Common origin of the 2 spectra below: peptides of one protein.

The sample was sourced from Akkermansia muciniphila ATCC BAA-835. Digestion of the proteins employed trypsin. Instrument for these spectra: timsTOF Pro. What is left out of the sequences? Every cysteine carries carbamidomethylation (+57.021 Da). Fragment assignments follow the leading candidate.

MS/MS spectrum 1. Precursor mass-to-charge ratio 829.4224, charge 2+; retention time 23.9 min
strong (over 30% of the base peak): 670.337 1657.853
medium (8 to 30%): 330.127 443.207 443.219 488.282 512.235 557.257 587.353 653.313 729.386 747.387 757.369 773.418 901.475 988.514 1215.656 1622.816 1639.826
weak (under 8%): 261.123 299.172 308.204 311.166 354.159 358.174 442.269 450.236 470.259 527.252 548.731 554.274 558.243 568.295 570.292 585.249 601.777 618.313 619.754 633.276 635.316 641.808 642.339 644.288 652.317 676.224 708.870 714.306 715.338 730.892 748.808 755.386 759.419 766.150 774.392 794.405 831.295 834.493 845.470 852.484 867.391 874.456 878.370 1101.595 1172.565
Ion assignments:
330.127	b3
443.219	b4
470.259	internal ELNL
488.282	y4
557.257	b5
587.353	y5
642.339	a6
652.317	b6-H2O
653.313	b6-NH3
670.337	b6
729.386	y12^2
757.369	b7
773.418	y6
901.475	y7
988.514	y8
1101.595	y9
1215.656	y10
1657.853	p
Candidate peptides:
- AEELNLSQWVELAR (90%)

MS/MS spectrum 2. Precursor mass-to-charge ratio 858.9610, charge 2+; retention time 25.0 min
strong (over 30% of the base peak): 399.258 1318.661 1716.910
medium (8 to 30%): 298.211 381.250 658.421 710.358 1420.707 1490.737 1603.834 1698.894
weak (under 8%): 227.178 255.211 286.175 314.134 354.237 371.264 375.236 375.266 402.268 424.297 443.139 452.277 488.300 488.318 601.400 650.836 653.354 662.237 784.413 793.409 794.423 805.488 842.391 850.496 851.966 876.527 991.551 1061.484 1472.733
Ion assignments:
227.178	b2
286.175	internal LAT
298.211	b3
314.134	internal TPD
371.264	a4
375.236	y3
381.250	b4-H2O
399.258	b4
443.139	internal PDDD
488.318	y4
601.400	y5
650.836	y12-H2O^2
658.421	y6
710.358	y13^2
793.409	y15-H2O^2
805.488	y7
876.527	y8
991.551	y9
1318.661	y12
1472.733	y14-H2O
1490.737	y14
1603.834	y15
1716.910	p
Candidate peptides:
- ILATPDDDAFGLLSLR (99%)

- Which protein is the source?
  Ribosomal RNA small subunit methyltransferase A (rsmA, B2UR67).

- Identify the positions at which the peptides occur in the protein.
  ILATPDDDAFGLLSLR (152-167), AEELNLSQWVELAR (254-267).

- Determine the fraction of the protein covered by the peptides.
  They cover 30 of 459 residues (7%).